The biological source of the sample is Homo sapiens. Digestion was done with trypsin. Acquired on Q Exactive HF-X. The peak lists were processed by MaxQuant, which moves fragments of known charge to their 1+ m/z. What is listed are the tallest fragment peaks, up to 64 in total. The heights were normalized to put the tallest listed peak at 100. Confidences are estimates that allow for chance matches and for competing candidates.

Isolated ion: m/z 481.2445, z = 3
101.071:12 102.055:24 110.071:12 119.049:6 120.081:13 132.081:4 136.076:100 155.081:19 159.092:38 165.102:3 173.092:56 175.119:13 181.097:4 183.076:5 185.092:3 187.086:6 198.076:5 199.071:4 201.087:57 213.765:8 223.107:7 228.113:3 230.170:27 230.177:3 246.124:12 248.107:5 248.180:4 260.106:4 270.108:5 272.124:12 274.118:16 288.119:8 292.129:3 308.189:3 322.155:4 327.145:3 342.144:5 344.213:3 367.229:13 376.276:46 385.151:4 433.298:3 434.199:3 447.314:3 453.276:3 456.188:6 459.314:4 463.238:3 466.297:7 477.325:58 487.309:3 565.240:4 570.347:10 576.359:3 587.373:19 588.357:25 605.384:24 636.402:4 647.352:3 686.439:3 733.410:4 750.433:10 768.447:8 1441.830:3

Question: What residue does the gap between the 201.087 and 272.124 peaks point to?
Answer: The gap is 71.037, which matches alanine (A), residue mass 71.037.

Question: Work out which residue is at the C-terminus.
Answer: Lysine (K)

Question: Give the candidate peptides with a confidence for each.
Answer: AEAESWYQTK[+229.1629]
Estimated probability: 99%

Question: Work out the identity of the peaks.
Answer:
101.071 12 immonium Q
102.055 24 immonium E
110.071 12 unknown
119.049 6 unknown
120.081 13 unknown
132.081 4 unknown
136.076 100 immonium Y
155.081 19 unknown
159.092 38 immonium W
165.102 3 unknown
173.092 56 a2
175.119 13 unknown
181.097 4 unknown
183.076 5 b2-H2O
185.092 3 unknown
187.086 6 unknown
198.076 5 unknown
199.071 4 unknown
201.087 57 b2
213.765 8 unknown
223.107 7 unknown
228.113 3 unknown
230.170 27 cleaved tag
230.177 3 unknown
246.124 12 internal SW-CO
248.107 5 unknown
248.180 4 unknown
260.106 4 unknown
270.108 5 internal AES-H2O
272.124 12 b3
274.118 16 internal SW
288.119 8 internal AES
292.129 3 internal YQ
308.189 3 unknown
322.155 4 unknown
327.145 3 unknown
342.144 5 unknown
344.213 3 unknown
367.229 13 unknown
376.276 46 y1
385.151 4 unknown
433.298 3 unknown
434.199 3 unknown
447.314 3 unknown
453.276 3 unknown
456.188 6 unknown
459.314 4 y2-H2O
463.238 3 unknown
466.297 7 unknown
477.325 58 y2
487.309 3 unknown
565.240 4 internal SWYQ
570.347 10 unknown
576.359 3 unknown
587.373 19 y3-H2O
588.357 25 y3-NH3
605.384 24 y3
636.402 4 unknown
647.352 3 unknown
686.439 3 unknown
733.410 4 unknown
750.433 10 y4-H2O
768.447 8 y4
1441.830 3 unknown

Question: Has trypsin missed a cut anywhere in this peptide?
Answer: None present.

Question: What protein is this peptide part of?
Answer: Keratin, type II cytoskeletal 75 (KRT75, O95678), residues 336 to 345; it is shared, with other genes numbering 3.

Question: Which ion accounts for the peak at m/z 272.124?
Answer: m/z 272.124 corresponds to b3, i.e. the first 3 residues (AEA), charge 1+.

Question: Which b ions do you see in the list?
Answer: b2 and b3.